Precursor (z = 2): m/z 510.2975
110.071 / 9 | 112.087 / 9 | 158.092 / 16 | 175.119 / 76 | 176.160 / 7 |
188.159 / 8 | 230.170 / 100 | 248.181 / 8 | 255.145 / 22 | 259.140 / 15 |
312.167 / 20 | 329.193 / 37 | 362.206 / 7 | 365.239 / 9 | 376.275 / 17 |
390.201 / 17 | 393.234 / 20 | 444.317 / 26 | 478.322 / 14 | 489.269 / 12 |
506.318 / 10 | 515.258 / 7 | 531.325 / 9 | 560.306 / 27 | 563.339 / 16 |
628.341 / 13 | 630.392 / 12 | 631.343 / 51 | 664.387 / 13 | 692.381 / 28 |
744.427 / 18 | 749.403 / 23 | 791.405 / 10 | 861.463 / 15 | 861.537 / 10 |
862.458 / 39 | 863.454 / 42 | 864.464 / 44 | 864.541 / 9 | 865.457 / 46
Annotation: Imm-R-17 112.087 | y1-17 158.092 | y1 175.119 | intact tag 230.170 | y2-17 259.140 | a1 362.206 | b1 390.201 | b2 489.269 | y5 531.325 | b3 560.306 | y6 630.392 | b4 631.343 | b5 744.427
Best candidate: [+229.1629]-C[+57.0215]VAALTR
Certainty: 99%
Runners-up: none close
Elemental formula: C40[13C]4H79N12[15N]O12S | Calculated mass: 1018.5796 Da | Protein match: Cullin-associated NEDD8-dissociated protein 1 (Cand1, P97536) | Location: 802-808 | Neutral mass: 1018.580 Da | Order not fixed by the main ion series: none

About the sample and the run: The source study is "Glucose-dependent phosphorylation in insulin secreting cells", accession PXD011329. The sample is from Rattus norvegicus. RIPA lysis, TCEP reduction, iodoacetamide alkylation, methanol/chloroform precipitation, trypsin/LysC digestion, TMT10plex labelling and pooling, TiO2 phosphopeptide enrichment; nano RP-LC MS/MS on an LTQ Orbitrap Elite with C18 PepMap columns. The enzyme used for digestion was trypsin. The measurements were made on LTQ Orbitrap Elite.